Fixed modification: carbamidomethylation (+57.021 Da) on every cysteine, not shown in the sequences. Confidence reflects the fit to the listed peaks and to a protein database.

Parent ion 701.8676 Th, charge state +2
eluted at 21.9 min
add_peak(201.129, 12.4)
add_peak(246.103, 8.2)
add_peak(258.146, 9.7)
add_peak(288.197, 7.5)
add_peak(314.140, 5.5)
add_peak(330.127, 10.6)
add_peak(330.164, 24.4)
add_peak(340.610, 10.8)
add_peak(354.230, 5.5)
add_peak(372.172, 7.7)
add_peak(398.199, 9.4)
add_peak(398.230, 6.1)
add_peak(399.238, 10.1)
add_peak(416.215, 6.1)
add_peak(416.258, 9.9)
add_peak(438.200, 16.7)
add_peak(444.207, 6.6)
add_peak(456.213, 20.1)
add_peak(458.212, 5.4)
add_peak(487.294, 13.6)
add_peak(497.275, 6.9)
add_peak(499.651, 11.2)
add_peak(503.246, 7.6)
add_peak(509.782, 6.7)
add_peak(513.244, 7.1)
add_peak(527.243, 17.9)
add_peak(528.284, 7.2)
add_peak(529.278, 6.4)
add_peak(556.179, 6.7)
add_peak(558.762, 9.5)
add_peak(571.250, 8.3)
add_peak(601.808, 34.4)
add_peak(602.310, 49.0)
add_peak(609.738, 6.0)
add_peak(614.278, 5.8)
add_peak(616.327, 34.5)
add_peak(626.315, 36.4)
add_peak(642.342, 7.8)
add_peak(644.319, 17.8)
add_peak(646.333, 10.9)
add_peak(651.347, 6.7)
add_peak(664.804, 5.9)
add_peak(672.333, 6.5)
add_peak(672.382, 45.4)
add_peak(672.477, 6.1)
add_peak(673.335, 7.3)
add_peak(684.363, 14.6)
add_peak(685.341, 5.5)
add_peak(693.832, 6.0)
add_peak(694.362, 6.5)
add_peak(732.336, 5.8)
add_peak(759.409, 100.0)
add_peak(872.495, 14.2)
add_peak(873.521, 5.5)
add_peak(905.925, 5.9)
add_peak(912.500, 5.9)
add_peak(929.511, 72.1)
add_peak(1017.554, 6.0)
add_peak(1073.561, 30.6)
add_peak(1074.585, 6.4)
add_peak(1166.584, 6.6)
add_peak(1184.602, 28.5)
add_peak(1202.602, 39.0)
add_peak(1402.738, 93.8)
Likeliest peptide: TVEGSGLSGQAGAIR, confident
Theoretical neutral mass: 1401.7212 Da
Share of listed intensity explained: 60%
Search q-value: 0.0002
Protein: Small ribosomal subunit protein uS9 (rpsI, B8H554)
Location: 93-107
Species: Caulobacter vibrioides
Fragment matches: 288.197 y2 | 416.258 y4 | 487.294 y5 | 672.382 y7 | 759.409 y8 | 872.495 y9 | 929.511 y10 | 1073.561 y12 | 1202.602 y13 | 601.808 y13 2+ | 651.347 y14 2+ | 330.164 b3 | 644.319 b7 | 399.238 y4-NH3 | 912.500 y10-NH3 | 528.284 y12-H2O 2+ | 1184.602 y13-H2O | 642.342 y14-H2O 2+ | 456.213 b5-H2O | 626.315 b7-H2O | 616.327 a7 | 258.146 int SGL | 602.310 y13 2+ M+1

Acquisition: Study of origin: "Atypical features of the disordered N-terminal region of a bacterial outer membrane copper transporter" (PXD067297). Taxon: Caulobacter vibrioides NA1000. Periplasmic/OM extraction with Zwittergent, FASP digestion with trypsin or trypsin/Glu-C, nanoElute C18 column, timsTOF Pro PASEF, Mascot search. Sample conditions: strain: NA1000; medium: PYE. The peptides come from proteins digested with trypsin. For these measurements the instrument was timsTOF Pro.